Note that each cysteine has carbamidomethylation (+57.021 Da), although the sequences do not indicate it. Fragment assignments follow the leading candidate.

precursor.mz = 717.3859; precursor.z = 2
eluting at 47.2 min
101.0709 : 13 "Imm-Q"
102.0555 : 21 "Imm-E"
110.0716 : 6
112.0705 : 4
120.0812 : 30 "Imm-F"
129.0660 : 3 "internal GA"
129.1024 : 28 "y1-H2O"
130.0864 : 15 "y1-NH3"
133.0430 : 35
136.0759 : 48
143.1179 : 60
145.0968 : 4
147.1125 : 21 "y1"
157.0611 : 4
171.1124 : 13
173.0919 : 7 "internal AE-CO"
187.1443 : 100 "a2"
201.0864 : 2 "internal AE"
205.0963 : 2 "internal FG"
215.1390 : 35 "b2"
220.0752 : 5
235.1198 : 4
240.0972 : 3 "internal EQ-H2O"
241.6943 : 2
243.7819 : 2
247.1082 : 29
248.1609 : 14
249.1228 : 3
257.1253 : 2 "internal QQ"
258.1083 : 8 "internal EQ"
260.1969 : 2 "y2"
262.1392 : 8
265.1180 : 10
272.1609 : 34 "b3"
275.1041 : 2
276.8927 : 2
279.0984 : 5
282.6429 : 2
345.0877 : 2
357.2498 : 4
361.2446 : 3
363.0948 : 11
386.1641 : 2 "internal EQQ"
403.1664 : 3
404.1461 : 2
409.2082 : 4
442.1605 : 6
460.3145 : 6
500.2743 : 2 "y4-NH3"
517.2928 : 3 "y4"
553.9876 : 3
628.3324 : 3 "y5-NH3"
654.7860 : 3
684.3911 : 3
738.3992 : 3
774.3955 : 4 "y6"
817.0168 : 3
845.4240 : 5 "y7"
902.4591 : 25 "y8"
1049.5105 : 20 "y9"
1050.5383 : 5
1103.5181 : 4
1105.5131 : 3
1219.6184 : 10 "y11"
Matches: {"TIGIFGAEQQEIK": "99%"}
Modified residues: none
Monoisotopic mass: 1432.7562 Da
Mass error: +0.7 ppm
Intensity explained: 55%
Bonds covered: 9 of 12
Another precursor seems to contribute: GICSDYYDVITK (2+), giving 171.1124 b2 | 248.1609 y2 | 361.2446 y3 | 460.3145 y4 | 738.3992 y6 | 1103.5181 y9

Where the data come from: Conditions of this sample: organism: Treponema pedis; material: cell pellet. Protease: trypsin. Acquired on Q Exactive.